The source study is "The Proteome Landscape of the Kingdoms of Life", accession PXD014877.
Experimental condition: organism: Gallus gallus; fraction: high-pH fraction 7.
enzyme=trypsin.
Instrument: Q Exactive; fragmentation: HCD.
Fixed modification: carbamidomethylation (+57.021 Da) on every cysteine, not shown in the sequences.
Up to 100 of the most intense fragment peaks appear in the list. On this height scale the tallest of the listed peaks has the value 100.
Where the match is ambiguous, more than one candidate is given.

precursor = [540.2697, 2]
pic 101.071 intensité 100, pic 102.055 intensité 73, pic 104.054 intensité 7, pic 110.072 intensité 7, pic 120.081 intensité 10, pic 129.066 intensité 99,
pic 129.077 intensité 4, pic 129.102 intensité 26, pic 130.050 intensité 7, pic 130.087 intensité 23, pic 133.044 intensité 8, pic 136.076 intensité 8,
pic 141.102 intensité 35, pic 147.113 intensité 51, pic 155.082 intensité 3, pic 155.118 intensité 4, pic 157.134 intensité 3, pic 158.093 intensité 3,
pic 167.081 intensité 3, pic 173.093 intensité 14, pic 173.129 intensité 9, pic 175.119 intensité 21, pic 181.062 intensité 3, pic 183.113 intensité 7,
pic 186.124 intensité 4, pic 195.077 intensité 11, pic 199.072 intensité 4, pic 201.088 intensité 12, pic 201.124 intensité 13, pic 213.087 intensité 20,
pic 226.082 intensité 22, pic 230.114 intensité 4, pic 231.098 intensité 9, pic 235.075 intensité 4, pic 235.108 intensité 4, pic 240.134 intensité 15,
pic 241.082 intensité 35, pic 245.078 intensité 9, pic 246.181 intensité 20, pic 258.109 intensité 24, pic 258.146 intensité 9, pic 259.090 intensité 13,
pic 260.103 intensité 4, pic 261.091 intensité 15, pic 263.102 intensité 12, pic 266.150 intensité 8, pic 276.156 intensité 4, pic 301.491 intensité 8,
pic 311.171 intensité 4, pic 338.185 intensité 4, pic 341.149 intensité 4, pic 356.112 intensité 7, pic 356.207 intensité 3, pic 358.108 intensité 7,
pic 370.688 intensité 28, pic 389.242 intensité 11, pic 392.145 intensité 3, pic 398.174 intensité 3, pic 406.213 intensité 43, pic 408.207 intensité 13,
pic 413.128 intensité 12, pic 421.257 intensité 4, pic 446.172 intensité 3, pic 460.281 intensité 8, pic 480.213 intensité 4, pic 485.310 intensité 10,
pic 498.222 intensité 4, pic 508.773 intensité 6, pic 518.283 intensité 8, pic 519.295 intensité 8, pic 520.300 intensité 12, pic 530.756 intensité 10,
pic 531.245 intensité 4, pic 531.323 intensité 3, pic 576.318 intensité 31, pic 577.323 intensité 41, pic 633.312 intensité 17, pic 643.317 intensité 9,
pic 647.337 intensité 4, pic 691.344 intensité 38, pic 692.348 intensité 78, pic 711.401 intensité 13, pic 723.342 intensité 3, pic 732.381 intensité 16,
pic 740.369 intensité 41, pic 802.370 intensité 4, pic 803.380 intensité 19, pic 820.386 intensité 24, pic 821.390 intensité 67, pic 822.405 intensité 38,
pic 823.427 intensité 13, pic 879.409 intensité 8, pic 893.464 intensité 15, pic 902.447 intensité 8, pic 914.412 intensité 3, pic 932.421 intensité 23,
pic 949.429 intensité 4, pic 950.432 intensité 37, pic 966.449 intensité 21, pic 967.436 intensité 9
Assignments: 147.11: y1+ +K; 276.16: y2+ +E; 389.24: y3+ +L; 518.28: y4+ +E; 633.31: y5+ +D; 732.38: y6+ +V; 879.41: y7+ +M[Oxidation]; 966.45: y8+ +S; 201.12: b2+ +IS; 129.10: y1-H2O+; 130.09: y1-NH3+; 258.15: y2-H2O+; 902.45: y8-CH4SO+; 949.43: y8-NH3+; 183.11: b2-H2O+; 173.13: a2+; 102.06: imm. E; 104.05: imm. M
Likeliest peptide: ISM[Oxidation]VDELEK (probable)
Molecular formula: C45H78N10O18S; Calculated mass: 1078.5216 Da; Precursor mass error: +3.0 ppm; Bonds covered: 8 of 8; Neutral mass: 1078.525 Da; Order taken from the database: none